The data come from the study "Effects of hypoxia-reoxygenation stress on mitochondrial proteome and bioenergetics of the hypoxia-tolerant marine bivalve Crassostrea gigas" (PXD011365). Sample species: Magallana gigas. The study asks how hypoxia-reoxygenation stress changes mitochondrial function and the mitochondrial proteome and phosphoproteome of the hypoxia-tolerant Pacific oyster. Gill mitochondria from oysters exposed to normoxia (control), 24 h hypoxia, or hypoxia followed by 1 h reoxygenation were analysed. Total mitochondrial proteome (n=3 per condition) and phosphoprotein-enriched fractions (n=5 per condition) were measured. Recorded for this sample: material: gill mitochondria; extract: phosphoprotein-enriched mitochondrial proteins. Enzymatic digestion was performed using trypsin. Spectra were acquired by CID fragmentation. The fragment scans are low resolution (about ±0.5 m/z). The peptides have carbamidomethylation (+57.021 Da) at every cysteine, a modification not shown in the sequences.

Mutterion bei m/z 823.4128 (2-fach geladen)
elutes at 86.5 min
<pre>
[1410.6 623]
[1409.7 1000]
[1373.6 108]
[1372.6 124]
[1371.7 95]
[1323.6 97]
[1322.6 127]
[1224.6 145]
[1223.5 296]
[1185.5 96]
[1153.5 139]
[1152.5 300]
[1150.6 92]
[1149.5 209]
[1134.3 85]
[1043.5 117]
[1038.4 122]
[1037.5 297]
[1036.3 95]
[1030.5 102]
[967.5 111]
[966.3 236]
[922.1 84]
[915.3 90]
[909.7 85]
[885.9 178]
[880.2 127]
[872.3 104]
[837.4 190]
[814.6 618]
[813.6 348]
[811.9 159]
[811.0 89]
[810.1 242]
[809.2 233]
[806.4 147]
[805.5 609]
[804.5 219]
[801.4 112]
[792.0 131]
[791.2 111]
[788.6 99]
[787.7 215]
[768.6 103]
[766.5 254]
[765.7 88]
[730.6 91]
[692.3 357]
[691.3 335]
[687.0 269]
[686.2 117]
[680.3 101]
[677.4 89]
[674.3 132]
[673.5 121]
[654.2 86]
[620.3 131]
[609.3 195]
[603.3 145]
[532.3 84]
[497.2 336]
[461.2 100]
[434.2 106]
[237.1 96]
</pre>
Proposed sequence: HVSVADAEAYAASVGAK (confidence 0.99)
Chemical formula: C71H112N20O25
Precursor error: +0.2 ppm
Bond coverage: 12 of 16
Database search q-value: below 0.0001
Organism: Magallana gigas
Neutral mass: 1644.811 Da
Residues whose order the peaks leave open: H1-V2, S13-V14, G15-K17
Fragment annotation:
<pre>
[1410.6 623] <y15 13C>
[1409.7 1000] <y15>
[1373.6 108] <unknown>
[1372.6 124] <unknown>
[1371.7 95] <b14>
[1323.6 97] <y14 13C>
[1322.6 127] <y14>
[1224.6 145] <y13 13C>
[1223.5 296] <y13>
[1185.5 96] <b12>
[1153.5 139] <y12 13C>
[1152.5 300] <y12>
[1150.6 92] <unknown>
[1149.5 209] <unknown>
[1134.3 85] <unknown>
[1043.5 117] <b10>
[1038.4 122] <y11 13C>
[1037.5 297] <y11>
[1036.3 95] <unknown>
[1030.5 102] <unknown>
[967.5 111] <y10 13C>
[966.3 236] <y10>
[922.1 84] <unknown>
[915.3 90] <unknown>
[909.7 85] <unknown>
[885.9 178] <unknown>
[880.2 127] <b9>
[872.3 104] <unknown>
[837.4 190] <y9>
[814.6 618] <precursor-H2O²⁺>
[813.6 348] <unknown>
[811.9 159] <unknown>
[811.0 89] <unknown>
[810.1 242] <unknown>
[809.2 233] <b8>
[806.4 147] <unknown>
[805.5 609] <unknown>
[804.5 219] <unknown>
[801.4 112] <unknown>
[792.0 131] <unknown>
[791.2 111] <unknown>
[788.6 99] <unknown>
[787.7 215] <unknown>
[768.6 103] <unknown>
[766.5 254] <y8>
[765.7 88] <unknown>
[730.6 91] <unknown>
[692.3 357] <unknown>
[691.3 335] <unknown>
[687.0 269] <unknown>
[686.2 117] <unknown>
[680.3 101] <b7>
[677.4 89] <unknown>
[674.3 132] <unknown>
[673.5 121] <unknown>
[654.2 86] <unknown>
[620.3 131] <unknown>
[609.3 195] <b6>
[603.3 145] <y7>
[532.3 84] <y6>
[497.2 336] <unknown>
[461.2 100] <y5>
[434.2 106] <unknown>
[237.1 96] <b2>
</pre>